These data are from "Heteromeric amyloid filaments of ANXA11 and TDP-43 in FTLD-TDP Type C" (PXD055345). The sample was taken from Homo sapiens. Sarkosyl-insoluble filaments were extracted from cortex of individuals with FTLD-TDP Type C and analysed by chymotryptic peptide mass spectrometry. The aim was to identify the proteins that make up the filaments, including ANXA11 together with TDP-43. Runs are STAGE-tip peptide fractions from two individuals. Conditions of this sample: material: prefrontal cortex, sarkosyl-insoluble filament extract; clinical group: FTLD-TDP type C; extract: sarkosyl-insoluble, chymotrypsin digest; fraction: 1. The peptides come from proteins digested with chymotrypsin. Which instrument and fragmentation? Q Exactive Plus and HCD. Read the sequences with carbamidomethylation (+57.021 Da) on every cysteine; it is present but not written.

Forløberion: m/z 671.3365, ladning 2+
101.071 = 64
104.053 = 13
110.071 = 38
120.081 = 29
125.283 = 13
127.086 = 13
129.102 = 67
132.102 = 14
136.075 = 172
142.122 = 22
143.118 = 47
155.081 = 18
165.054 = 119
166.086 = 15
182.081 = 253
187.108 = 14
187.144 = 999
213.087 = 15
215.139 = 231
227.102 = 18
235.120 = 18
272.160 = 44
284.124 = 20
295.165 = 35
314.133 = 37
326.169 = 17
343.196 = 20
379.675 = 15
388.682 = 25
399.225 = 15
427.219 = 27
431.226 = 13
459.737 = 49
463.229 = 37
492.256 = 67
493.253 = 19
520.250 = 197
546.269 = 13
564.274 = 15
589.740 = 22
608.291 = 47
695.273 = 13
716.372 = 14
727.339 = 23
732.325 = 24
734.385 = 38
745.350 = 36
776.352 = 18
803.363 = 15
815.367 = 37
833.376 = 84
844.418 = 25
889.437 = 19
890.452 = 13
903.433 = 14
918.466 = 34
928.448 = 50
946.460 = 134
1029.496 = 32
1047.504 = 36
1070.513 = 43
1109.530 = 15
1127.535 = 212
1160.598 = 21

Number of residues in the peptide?
12 amino acid residues.

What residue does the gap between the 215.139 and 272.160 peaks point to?
The interval measures 57.021 and matches glycine (G), residue mass 57.021.

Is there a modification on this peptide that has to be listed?
No, none to report.

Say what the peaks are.
m/z 182.08: y1 +Y
m/z 295.17: y2 +I
m/z 608.29: y5 +PDT
m/z 745.35: y6 +H
m/z 844.42: y7 +V
m/z 1070.51: y9 +PE
m/z 1127.54: y10 +G
m/z 564.27: y10 2+
m/z 215.14: b2 +TL
m/z 272.16: b3 +G
m/z 734.39: b7
m/z 946.46: b9 +PD
m/z 1047.50: b10 +T
m/z 1160.60: b11 +I
m/z 727.34: y6-H2O
m/z 1109.53: y10-H2O
m/z 716.37: b7-H2O
m/z 928.45: b9-H2O
m/z 1029.50: b10-H2O
m/z 187.14: a2
m/z 918.47: a9
m/z 127.09: internal-GP-CO
m/z 155.08: internal-GP
m/z 213.09: internal-PD
m/z 227.10: internal-PE
m/z 235.12: internal-HP
m/z 284.12: internal-GPE
m/z 314.13: internal-PDT
m/z 326.17: internal-PEV
m/z 427.22: internal-PDTI
m/z 463.23: internal-PEVH
m/z 110.07: imm(H)
m/z 136.08: imm(Y)

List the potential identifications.
- TLGPEVHPDTIY: 99%